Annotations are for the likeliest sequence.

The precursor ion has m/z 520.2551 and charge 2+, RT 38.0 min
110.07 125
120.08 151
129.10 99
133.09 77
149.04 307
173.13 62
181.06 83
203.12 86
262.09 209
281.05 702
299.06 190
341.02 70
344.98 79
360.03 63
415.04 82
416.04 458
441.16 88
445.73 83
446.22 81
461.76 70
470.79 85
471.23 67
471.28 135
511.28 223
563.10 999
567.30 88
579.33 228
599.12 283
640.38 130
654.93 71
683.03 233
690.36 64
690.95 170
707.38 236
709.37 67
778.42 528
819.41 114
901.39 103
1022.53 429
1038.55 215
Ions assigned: y5 579.33; y6 +Q 707.38; y7 +A 778.42; b2 +NM(ox) 262.09; y6-NH3 690.36; Imm-F 120.08
Ranking:
- NM(ox)AQGFRTV, 90%
Calculated mass: 1038.4917 Da | Intensity explained: 19%

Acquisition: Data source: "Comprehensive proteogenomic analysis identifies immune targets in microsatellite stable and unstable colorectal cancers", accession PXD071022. Sample origin: Homo sapiens. Experimental condition: material: primary tumor tissue (colon); clinical group: colorectal adenocarcinoma; extract: HLA class I peptides (W6/32 immunoprecipitation). Enzyme: none (no digestion step). The data come from Orbitrap Ascend.